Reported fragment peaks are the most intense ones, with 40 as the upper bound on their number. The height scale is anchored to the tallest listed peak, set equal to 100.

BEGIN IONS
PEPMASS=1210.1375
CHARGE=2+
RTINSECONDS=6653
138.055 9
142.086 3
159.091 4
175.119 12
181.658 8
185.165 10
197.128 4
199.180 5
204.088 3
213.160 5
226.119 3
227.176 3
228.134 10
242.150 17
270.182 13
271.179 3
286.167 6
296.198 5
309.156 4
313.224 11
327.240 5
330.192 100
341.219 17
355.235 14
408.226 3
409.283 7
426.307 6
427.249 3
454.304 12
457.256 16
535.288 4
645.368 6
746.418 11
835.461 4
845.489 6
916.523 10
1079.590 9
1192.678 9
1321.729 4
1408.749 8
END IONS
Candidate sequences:
* LVGALIVDDDSELYAVTSGGGVIR (99%)
Mods: none
Calculated mass: 2418.2642 Da
Bond coverage: 13 of 23
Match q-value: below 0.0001
Protein: DNA gyrase subunit A (gyrA, P9WG47)
Location: 762-785
Organism: Mycobacterium tuberculosis
Precursor neutral mass: 2418.260 Da
Labelled peaks: y(1) 175.119; a(2) 185.165; b(2) 213.160; internal-VGA 228.134; internal-GAL 242.150; b(3) 270.182; y(2)-NH3 271.179; a(4) 313.224; b(4) 341.219; internal-GALI 355.235; a(5) 426.307; b(5) 454.304; y(7) 645.368; y(8) 746.418; y(9) 845.489; y(10) 916.523; y(11) 1079.590; y(12) 1192.678; y(13) 1321.729; y(14) 1408.749

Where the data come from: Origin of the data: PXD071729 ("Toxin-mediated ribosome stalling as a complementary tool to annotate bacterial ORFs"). The sample was sourced from Mycobacterium tuberculosis H37Rv. Protein cleavage by trypsin. Mass spectrometer used: Orbitrap Eclipse.